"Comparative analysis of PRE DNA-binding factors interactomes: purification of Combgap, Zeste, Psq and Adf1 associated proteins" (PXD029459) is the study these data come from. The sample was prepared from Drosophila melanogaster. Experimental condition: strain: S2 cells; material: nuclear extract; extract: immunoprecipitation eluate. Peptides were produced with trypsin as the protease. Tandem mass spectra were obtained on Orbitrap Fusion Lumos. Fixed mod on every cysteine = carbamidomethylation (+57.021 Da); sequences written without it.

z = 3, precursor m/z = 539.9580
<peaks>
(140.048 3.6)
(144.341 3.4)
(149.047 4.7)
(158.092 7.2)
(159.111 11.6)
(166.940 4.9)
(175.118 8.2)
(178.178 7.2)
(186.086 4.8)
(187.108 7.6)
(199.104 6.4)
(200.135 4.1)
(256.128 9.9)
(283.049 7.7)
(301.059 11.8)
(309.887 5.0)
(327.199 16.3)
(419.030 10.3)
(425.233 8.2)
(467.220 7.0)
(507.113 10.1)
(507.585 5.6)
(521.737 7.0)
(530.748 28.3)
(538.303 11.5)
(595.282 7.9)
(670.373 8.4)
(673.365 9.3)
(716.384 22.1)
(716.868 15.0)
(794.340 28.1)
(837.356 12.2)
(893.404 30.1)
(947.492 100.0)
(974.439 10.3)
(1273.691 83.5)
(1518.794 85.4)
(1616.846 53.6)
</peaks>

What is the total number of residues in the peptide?
15 residues in total.

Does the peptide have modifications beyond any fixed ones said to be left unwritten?
None.

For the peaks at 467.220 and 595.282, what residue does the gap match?
With a residue mass of 128.059, glutamine (Q) matches the gap of 128.062.

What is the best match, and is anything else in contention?
VSSAPTKPAALQYER
Match confidence: very strong

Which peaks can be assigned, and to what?
175.118 (y1), 467.220 (y3), 595.282 (y4), 947.492 (y8), 538.303 (y9(2+)), 1273.691 (y11), 716.384 (y13(2+)), 1518.794 (y14), 187.108 (b2), 158.092 (y1-NH3), 256.128 (b3-H2O), 159.111 (a2)

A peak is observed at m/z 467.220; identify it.
Ion: y3. m/z: 467.220. Corresponds to the last 3 residues (YER), charge 1+.

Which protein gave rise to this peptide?
GH07821p (mRpS22, Q9VAY9), residues 23 to 37.

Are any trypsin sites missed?
Missed sites: 0.